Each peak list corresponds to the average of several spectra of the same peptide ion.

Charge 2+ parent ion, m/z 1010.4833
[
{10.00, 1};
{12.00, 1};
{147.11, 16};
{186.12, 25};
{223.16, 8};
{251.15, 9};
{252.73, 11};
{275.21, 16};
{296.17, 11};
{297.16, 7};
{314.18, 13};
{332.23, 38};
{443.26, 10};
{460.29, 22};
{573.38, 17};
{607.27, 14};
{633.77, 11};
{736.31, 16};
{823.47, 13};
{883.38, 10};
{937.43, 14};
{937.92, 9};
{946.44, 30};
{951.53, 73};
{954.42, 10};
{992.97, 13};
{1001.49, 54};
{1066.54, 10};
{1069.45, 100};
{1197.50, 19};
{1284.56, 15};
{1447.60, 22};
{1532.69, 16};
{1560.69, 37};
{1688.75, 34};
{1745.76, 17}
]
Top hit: FMGRDEFADGASYLQGKK (very strong)
Modifications: none; Matched intensity: 86%; Bond coverage: 11 of 17; Protein match: Ketol-acid reductoisomerase (NADP(+)) (ilvC, P05793); Organism: Escherichia coli
Matched peaks: 1069.45 b_9, 951.53 y_9, 1001.49 parent-H2O++, 332.23 y_3, 1560.69 b_14, 1688.75 b_15, 186.12 GK internal, 1447.60 b_13, 460.29 y_4, 1197.50 b_11, 1745.76 b_16, 573.38 y_5, 147.11 y_1, 1532.69 a_14, 736.31 b_6, 275.21 y_2, 937.43 b_17++, 607.27 b_5, 314.18 QGK internal, 823.47 y_7, 633.77 b_12-H2O++, 443.26 y_4-NH3, 954.42 b_8, 883.38 b_7, 1066.54 y_10, 937.92 b_17++ 13C

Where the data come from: Sample from Escherichia coli. Note that fragmentation was by HCD.